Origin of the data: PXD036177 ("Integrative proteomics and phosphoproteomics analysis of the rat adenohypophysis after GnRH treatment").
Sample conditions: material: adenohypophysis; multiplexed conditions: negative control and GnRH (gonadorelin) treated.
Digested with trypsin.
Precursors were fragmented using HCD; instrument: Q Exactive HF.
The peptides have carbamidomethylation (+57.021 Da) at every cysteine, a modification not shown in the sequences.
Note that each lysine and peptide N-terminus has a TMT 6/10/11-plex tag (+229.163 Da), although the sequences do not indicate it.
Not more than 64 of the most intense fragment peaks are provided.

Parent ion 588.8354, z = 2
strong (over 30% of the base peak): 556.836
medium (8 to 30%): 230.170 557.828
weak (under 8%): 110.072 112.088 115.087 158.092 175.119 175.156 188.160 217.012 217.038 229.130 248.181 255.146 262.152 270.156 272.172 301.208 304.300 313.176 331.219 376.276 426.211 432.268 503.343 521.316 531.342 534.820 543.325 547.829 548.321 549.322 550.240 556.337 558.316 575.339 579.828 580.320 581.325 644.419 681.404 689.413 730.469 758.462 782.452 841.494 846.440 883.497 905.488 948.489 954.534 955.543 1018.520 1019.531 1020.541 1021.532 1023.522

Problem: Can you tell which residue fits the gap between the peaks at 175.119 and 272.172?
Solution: The match is proline (P): gap 97.053, residue mass 97.053.

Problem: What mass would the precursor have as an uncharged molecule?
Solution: Result 1175.656 Da; calc: (m/z − 1.00728) × 2.

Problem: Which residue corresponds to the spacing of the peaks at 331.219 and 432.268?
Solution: The gap equals 101.049 and corresponds to threonine (T), which has a residue mass of 101.048.

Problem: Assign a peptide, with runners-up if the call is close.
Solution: {"TTVINM(ox)PR": "95%"}

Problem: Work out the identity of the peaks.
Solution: 556.836 -> prec-CH4SO 2+, 230.170 -> intact tag, 175.119 -> y1, 255.146 -> y2-NH3, 758.462 -> b5, 644.419 -> b4, 272.172 -> y2, 579.828 -> prec-H2O 2+, 331.219 -> b1, 730.469 -> a5, 112.088 -> R-NH3 immonium, 782.452 -> y7-CH4SO, 158.092 -> y1-NH3, 841.494 -> b6-CH4SO, 580.320 -> prec-NH3 2+, 432.268 -> b2, 503.343 -> a3, 681.404 -> y6-CH4SO

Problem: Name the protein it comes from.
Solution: Interferon-induced transmembrane protein 3 (ifitm3, P26376), residues 43 to 50; number of other genes with the same peptide: 4.

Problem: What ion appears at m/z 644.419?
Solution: For m/z 644.419, the assignment is b4: the first 4 residues (TTVI), charge 1+.

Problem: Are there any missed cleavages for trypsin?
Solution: No missed cleavages.

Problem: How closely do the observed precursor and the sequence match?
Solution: Calculated m/z 588.8340 implies an error of +2.3 ppm.